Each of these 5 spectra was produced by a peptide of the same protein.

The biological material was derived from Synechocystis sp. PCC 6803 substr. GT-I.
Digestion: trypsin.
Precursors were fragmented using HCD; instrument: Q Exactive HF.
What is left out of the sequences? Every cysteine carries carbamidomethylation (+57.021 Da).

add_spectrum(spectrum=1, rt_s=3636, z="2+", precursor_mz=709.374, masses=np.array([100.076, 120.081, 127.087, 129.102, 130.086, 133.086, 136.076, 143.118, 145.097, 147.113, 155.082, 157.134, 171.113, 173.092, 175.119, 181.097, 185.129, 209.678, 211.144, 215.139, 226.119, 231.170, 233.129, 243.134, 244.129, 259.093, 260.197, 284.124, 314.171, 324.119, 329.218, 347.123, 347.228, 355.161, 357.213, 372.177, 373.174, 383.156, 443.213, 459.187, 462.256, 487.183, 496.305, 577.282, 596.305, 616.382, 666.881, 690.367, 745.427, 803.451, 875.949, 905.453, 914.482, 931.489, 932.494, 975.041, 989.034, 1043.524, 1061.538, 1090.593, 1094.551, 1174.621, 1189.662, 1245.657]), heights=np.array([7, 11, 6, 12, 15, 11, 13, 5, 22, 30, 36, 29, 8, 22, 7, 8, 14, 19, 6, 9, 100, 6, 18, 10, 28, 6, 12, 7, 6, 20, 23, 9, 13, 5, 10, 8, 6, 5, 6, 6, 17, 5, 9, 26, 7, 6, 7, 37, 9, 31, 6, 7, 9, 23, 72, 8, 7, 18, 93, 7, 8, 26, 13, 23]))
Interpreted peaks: 147.113: y1, 260.197: y2, 347.228: y3, 462.256: y4, 577.282: y5, 690.367: y6, 803.451: y7, 932.494: y8, 1061.538: y9, 1174.621: y10, 1245.657: y11, 173.092: b2, 244.129: b3, 357.213: b4, 129.102: y1-H2O, 130.086: y1-NH3, 329.218: y3-H2O, 914.482: y8-H2O, 1043.524: y9-H2O, 155.082: b2-H2O, 226.119: b3-H2O, 145.097: a2, 157.134: int(AI-CO), 185.129: int(AI), 215.139: int(IE-CO), 243.134: int(IE), 259.093: int(EE), 314.171: int(AIE), 372.177: int(IEE), 443.213: int(AIEE)
Candidate: ATAIEELIDDSIK [99%]

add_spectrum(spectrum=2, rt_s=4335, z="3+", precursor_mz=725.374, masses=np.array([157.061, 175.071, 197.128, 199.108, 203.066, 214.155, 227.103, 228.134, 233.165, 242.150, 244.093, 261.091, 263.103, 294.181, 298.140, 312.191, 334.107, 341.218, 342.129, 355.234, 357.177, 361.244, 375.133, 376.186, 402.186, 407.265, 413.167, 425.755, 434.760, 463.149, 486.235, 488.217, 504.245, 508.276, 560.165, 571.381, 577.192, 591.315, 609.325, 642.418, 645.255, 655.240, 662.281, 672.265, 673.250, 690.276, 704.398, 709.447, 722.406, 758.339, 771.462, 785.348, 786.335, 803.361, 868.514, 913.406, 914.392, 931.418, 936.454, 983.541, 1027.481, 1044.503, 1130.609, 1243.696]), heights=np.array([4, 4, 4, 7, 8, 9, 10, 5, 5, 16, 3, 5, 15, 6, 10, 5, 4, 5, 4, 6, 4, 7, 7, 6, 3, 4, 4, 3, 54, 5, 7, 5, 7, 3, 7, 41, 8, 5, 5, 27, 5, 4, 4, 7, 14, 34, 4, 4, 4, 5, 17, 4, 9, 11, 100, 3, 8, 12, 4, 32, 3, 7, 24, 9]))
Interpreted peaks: 361.244: y3, 571.381: y5, 642.418: y6, 771.462: y7, 868.514: y8, 434.760: y8^2, 983.541: y9, 1130.609: y10, 1243.696: y11, 203.066: b2, 334.107: b3, 463.149: b4, 577.192: b5, 690.276: b6, 803.361: b7, 931.418: b8, 1044.503: b9, 425.755: y8-H2O^2, 560.165: b5-NH3, 672.265: b6-H2O, 673.250: b6-NH3, 785.348: b7-H2O, 786.335: b7-NH3, 913.406: b8-H2O, 914.392: b8-NH3, 1027.481: b9-NH3, 175.071: a2, 662.281: a6, 199.108: int(PE-CO), 214.155: int(IQ-CO), 227.103: int(PE), 228.134: int(NL), 242.150: int(IQ), 244.093: int(EN), 261.091: int(ME), 263.103: int(FD), 294.181: int(PLT-H2O), 298.140: int(PEA), 312.191: int(PLT), 341.218: int(NLI), 342.129: int(DPE), 355.234: int(LIQ), 357.177: int(ENL), 375.133: int(MEN), 376.186: int(IFD), 413.167: int(DPEA), 488.217: int(MENL), 504.245: int(QIFD), 508.276: int(PEAPL), 609.325: int(PEAPLT)
Candidate: SDMENLIQIFDPEAPLTIK [99%]

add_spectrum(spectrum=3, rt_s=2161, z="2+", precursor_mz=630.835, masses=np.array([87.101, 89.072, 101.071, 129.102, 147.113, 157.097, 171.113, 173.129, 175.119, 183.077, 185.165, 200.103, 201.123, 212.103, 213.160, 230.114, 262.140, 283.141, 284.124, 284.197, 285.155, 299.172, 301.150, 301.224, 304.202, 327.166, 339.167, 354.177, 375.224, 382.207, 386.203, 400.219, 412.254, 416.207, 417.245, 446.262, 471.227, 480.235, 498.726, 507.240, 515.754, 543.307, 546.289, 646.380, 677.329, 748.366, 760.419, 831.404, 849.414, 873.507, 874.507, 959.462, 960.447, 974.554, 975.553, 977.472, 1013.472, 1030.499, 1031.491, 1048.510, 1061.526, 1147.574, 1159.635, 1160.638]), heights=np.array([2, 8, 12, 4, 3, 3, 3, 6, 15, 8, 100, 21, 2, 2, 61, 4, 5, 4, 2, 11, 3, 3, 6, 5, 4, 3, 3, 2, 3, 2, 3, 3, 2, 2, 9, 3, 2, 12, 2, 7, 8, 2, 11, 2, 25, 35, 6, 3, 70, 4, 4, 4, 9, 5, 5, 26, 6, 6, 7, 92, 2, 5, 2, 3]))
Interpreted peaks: 175.119: y1, 417.245: y3, 546.289: y4, 677.329: y5, 339.167: y5^2, 748.366: y6, 849.414: y7, 977.472: y8, 1048.510: y9, 1147.574: y10, 213.160: b2, 284.197: b3, 412.254: b4, 400.219: y3-NH3, 831.404: y7-H2O, 416.207: y7-H2O^2, 959.462: y8-H2O, 960.447: y8-NH3, 480.235: y8-H2O^2, 1030.499: y9-H2O, 1031.491: y9-NH3, 515.754: y9-H2O^2, 185.165: a2, 171.113: int(VA), 200.103: int(AQ), 212.103: int(QT-H2O), 230.114: int(QT), 283.141: int(AQT-H2O), 299.172: int(VAQ), 301.150: int(AQT), 101.071: imm(Q)
Candidate: LVAQTAMELER [99%]

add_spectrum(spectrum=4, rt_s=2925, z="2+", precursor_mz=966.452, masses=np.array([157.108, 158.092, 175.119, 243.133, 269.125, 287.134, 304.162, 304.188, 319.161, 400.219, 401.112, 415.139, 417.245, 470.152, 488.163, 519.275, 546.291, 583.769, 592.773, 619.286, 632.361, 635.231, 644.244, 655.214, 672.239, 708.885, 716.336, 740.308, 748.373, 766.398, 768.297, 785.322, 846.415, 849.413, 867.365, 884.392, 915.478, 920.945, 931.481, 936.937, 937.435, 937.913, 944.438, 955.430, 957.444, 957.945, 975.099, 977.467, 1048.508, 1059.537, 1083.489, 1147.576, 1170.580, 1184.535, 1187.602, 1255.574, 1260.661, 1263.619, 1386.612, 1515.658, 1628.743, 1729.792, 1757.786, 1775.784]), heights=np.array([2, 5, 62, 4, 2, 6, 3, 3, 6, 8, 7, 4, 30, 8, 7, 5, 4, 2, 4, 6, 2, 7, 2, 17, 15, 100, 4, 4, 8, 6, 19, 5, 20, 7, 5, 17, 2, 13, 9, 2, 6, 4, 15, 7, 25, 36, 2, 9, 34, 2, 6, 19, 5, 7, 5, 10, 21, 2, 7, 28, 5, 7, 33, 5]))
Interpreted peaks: 175.119: y1, 304.162: y2, 417.245: y3, 546.291: y4, 748.373: y6, 849.413: y7, 977.467: y8, 1048.508: y9, 1147.576: y10, 1260.661: y11, 708.885: y12^2, 766.398: y13^2, 846.415: y14^2, 401.112: b3, 672.239: b5, 785.322: b6, 884.392: b7, 955.430: b8, 1083.489: b9, 1184.535: b10, 592.773: b10^2, 1255.574: b11, 1386.612: b12, 1515.658: b13, 1628.743: b14, 1757.786: b15, 157.108: y1-H2O, 158.092: y1-NH3, 287.134: y2-NH3, 400.219: y3-NH3, 655.214: b5-NH3, 768.297: b6-NH3, 867.365: b7-NH3, 583.769: b10-H2O^2, 619.286: b11-H2O^2, 644.244: a5, 1729.792: a15, 957.444: prec-H2O^2, 957.945: prec-NH3^2, 243.133: int(EL)
Candidate: (pyro)-QECDRLVAQTAMELER [99%]

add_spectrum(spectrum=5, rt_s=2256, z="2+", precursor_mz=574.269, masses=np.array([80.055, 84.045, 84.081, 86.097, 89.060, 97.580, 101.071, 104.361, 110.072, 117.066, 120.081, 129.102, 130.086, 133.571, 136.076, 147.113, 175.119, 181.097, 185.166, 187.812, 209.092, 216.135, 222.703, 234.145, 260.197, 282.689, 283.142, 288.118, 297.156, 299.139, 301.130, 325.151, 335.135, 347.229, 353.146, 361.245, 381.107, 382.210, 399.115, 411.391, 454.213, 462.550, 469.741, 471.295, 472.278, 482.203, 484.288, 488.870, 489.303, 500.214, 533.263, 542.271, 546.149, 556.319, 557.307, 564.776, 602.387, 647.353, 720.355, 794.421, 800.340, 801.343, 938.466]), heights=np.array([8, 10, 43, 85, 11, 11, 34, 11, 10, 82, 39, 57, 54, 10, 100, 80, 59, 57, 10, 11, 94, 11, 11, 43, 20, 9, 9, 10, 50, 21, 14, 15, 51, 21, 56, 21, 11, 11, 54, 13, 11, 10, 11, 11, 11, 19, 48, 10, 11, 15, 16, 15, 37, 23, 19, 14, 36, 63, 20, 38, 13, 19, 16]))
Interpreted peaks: 147.113: y1, 260.197: y2, 361.245: y3, 489.303: y4, 602.387: y5, 399.115: b4, 546.149: b5, 129.102: y1-H2O, 130.086: y1-NH3, 471.295: y4-H2O, 472.278: y4-NH3, 381.107: b4-H2O, 84.045: a1, 542.271: prec-CH4SO^2, 84.081: imm(K-NH3), 86.097: imm(L/I), 101.071: imm(Q)
Candidate: (pyro)-QGDDM(ox)LQTLK [99%]

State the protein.
Trigger factor (tig, Q55511).

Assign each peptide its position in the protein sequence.
ATAIEELIDDSIK (65-77), SDMENLIQIFDPEAPLTIK (95-113), QECDRLVAQTAMELER (324-339), LVAQTAMELER (329-339), QGDDMLQTLK (350-359).

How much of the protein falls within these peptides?
Out of 471 residues, 58; that is 12%.